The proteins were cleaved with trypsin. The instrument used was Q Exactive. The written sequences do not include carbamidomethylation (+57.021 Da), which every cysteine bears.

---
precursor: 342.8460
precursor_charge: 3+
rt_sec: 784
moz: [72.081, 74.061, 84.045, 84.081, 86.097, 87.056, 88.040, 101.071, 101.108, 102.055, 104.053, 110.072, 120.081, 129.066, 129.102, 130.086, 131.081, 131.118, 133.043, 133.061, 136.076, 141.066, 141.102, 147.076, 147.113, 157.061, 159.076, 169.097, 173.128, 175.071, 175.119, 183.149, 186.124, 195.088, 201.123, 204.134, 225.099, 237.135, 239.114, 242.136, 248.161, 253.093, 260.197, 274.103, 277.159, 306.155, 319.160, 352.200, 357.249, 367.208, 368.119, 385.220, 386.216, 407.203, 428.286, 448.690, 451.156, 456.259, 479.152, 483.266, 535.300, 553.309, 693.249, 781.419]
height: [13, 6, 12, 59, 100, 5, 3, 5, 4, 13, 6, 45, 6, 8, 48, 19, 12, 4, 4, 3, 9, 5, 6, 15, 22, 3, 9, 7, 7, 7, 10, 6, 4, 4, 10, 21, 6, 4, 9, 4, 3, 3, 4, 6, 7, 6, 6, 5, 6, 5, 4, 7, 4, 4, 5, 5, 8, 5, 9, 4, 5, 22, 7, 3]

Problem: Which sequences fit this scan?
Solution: SSADLPAHTK, probability 0.99

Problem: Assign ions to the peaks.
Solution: 74.061 y1++; 84.081 imm K-NH3; 86.097 imm L/I; 88.040 imm D; 101.108 imm K; 110.072 imm H; 129.102 y1-H2O+; 130.086 y1-NH3+; 131.081 internal-SA-CO; 141.066 internal-SA-H2O; 141.102 internal-PA-CO; 147.076 a2+; 147.113 y1+; 157.061 b2-H2O+; 159.076 internal-SA; 169.097 internal-PA; 175.071 b2+; 239.114 internal-HT; 248.161 y2+; 274.103 internal-SAD; 277.159 y5++; 306.155 internal-PAH; 367.208 y3-H2O+; 385.220 y3+; 407.203 internal-PAHT; 456.259 y4+; 535.300 y5-H2O+; 553.309 y5+; 781.419 y7+

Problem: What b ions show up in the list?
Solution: b2.

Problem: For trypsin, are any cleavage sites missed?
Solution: Missed cleavages: none.

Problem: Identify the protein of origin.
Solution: Acetyltransferase component of pyruvate dehydrogenase complex (MEDL_46351, A0A8S3TJ82), residues 60 to 69.

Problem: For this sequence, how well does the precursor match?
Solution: The calculated value is m/z 342.8453, and the resulting error is +1.9 ppm.